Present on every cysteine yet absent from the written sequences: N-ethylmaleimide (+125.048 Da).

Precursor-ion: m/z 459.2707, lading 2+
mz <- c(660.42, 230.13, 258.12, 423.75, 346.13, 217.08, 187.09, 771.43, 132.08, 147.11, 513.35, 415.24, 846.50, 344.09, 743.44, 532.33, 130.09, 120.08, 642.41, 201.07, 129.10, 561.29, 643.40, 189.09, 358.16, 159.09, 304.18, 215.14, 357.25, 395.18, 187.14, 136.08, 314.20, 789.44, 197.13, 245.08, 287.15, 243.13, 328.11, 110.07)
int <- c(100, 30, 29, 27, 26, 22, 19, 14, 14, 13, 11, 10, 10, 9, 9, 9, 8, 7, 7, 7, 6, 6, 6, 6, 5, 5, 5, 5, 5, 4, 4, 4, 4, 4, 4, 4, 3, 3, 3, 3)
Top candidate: AWFRPLK [secure, 99%]
Modifications: none; Calculated mass: 916.5283 Da; Intensity explained: 64%; Bond coverage: 5 of 6; Observed mass: 916.527 Da
Peaks accounted for:
120.08  imm(F)
129.10  y1-18
130.09  y1-17
147.11  y1
159.09  imm(W)
230.13  a2
258.12  b2
304.18  int FR
357.25  y3
415.24  y6-17^2
423.75  y6^2
513.35  y4
561.29  b4
643.40  y5-17
660.42  y5
743.44  a6
771.43  b6
846.50  y6

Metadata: Organisms in this study: Yarrowia lipolytica and Rhodotorula toruloides. Sample details: strain: IFO0880; material: cells; method: label-free data-dependent acquisition, Orbitrap Fusion Lumos. Cleaved with trypsin. Dissociation method: HCD.